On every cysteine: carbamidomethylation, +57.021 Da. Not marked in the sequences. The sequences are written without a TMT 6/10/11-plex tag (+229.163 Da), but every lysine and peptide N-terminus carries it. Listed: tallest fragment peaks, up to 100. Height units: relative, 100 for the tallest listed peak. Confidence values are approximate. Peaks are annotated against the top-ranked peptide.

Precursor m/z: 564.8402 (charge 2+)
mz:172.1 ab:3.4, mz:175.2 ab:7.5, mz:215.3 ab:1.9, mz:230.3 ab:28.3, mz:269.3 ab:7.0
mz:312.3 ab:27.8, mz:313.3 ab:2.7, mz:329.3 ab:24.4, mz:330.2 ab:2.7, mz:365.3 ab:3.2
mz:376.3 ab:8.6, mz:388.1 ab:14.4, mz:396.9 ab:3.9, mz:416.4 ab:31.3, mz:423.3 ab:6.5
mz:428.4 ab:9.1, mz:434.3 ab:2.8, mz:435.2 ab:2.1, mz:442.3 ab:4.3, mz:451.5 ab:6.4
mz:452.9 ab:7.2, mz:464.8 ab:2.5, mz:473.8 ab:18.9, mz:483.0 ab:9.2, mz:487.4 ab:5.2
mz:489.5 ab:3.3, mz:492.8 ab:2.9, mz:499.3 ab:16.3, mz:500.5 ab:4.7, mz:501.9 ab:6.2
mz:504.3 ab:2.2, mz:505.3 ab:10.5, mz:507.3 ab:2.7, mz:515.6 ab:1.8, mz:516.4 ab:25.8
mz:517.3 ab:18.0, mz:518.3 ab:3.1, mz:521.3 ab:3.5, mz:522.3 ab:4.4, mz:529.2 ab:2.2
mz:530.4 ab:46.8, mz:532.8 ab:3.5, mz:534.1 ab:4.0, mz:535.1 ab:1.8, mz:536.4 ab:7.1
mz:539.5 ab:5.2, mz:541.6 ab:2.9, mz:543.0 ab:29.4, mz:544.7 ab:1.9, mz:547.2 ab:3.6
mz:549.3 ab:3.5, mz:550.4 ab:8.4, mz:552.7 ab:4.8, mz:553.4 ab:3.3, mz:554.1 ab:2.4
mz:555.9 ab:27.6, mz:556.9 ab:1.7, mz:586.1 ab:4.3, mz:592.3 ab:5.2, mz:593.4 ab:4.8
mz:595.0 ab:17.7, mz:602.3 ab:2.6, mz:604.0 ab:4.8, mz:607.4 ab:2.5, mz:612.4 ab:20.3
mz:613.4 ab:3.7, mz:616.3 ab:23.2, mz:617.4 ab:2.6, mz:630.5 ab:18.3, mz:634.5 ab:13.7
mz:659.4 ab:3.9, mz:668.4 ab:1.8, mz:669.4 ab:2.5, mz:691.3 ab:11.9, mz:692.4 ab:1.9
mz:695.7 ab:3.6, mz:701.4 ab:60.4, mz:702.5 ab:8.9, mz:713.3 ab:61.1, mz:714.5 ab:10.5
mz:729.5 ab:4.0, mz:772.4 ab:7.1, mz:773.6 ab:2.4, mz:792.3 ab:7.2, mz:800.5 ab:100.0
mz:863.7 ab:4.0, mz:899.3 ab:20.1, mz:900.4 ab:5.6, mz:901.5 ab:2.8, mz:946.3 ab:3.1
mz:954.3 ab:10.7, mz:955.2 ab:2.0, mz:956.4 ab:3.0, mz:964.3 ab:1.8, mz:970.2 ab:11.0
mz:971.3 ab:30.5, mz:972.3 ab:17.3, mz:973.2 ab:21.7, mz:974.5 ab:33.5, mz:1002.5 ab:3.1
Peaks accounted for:
y(1)+ +R 175.2
y(3)+ +PG 329.3
y(4)+ +V 428.4
y(7)+ +TLA 713.3
b(1)+ +W 416.4
b(2)+ +T 517.3
b(3)+ +L 630.5
b(4)+ +A 701.4
b(5)+ +V 800.5
a(1)+ 388.1
a(3)+ 602.3
y(5)+ or b(2)-H2O+ 499.3
y(6)+ or b(3)-H2O+ 612.4
prec-H2O++ 555.9
b(2)+ 13C 518.3
b(4)+ 13C 702.5
y(7)+ 13C 714.5
Best hit: WTLAVPGR
Reliability: near certain
PTMs: only the fixed ones
Chemical formula: C50[13C]4H86N13[15N]O12
Calculated mass: 1127.6654 Da
Error: +0.4 ppm
Matched intensity: 40%
Cleavages seen: 6 of 7
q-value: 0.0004
Protein: Guanine nucleotide-binding protein subunit beta-like protein 1 (GNB1L, Q9BYB4)
Residues: 128-135
Protein's organism: Homo sapiens
Stretches of unproven order: P6-G7

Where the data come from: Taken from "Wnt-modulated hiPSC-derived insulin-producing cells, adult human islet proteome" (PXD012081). The sample was prepared from Homo sapiens. Conditions of this sample: run type: fraction series; material: hiPSC-derived pancreatic endocrine cells and adult pancreatic islets (mixed in TMT pool); extract: basic pH reversed-phase peptide fraction. Protease for the digest: trypsin. MS instrument: Orbitrap Fusion | fragmentation: CID. Fragment tolerance: 0.5 m/z.